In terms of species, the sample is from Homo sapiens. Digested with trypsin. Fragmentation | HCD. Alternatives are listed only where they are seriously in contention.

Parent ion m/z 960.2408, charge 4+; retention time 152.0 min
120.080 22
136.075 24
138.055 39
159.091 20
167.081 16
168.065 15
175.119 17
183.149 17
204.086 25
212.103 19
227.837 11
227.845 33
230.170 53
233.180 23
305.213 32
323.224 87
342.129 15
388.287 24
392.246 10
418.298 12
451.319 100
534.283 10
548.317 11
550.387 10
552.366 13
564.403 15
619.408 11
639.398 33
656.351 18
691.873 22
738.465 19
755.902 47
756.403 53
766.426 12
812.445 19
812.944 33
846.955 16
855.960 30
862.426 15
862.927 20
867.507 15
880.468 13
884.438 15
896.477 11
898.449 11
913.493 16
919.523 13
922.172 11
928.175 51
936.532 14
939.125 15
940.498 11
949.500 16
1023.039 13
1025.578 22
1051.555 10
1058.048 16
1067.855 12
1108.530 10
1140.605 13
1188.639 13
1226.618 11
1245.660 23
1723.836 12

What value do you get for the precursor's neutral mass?
In daltons, 3836.934, from (m/z − 1.00728) × 4.

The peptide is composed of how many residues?
26 residues long.

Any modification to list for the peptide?
Yes, record a TMTpro tag on the N-terminus, a TMTpro tag on K3 and a TMTpro tag on K26.

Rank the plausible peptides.
[+304.2071]-NDK[+304.2071]ESEAQISWFAPEDHGYGTEVSTK[+304.2071]
Estimated probability: 0.99

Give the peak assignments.
120.080,Imm-F
136.075,Imm-Y
159.091,Imm-W
305.213,intact tag
342.129,int PED
451.319,y1
534.283,b2
548.317,b4++
552.366,y2
639.398,y3
656.351,b6++
691.873,b7++
738.465,y4
755.902,b8++
756.403,b8++ isotope
812.445,b9++
812.944,b9++ isotope
846.955,b10-H2O++
855.960,b10++
862.426,y13++
862.927,y13++ isotope
867.507,y5
1025.578,y7
1058.048,b13++
1188.639,y8
1245.660,y9
1723.836,y13

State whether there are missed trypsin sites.
Missed sites: 1, after K3.